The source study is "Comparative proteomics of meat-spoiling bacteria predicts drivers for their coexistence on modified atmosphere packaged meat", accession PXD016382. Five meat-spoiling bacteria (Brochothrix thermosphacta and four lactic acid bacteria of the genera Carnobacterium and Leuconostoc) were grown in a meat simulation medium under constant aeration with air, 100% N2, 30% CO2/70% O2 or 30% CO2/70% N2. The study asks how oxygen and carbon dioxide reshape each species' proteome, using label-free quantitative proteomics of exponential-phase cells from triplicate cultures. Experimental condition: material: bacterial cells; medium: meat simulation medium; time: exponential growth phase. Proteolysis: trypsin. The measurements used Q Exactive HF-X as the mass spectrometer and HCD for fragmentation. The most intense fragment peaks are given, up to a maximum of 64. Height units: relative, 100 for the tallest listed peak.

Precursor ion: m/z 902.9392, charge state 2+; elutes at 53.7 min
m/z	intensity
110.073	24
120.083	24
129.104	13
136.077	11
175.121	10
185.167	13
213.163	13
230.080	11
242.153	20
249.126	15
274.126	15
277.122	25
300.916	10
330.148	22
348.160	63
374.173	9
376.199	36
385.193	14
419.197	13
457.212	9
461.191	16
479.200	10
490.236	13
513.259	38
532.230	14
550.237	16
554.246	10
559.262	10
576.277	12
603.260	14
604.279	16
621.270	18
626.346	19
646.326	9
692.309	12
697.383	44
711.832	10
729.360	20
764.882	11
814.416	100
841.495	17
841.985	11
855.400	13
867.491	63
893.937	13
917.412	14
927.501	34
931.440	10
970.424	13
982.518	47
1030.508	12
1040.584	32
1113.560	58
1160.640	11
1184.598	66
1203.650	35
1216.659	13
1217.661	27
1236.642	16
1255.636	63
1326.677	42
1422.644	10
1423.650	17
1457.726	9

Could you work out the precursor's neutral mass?
First m/z − 1.00728, then × 2: 1803.864 Da.

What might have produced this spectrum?
EFAMAAAMN[Deamidated]GIALHGGSR
Chance of being right: 0.99

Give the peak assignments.
  110.073 immonium H
  120.083 immonium F
  175.121 y1
  242.153 GIA internal
  249.126 a2
  274.126 AMA internal
  277.122 b2
  330.148 b3-H2O
  348.160 b3
  376.199 y4
  461.191 b4-H2O
  479.200 b4
  513.259 y5
  532.230 b5-H2O
  550.237 b5
  603.260 b6-H2O
  621.270 b6
  626.346 y6
  692.309 b7
  697.383 y7
  729.360 y15++
  764.882 y16++
  867.491 y9
  893.937 p-H2O++
  982.518 y10
  1113.560 y11
  1184.598 y12
  1255.636 y13
  1326.677 y14
  1457.726 y15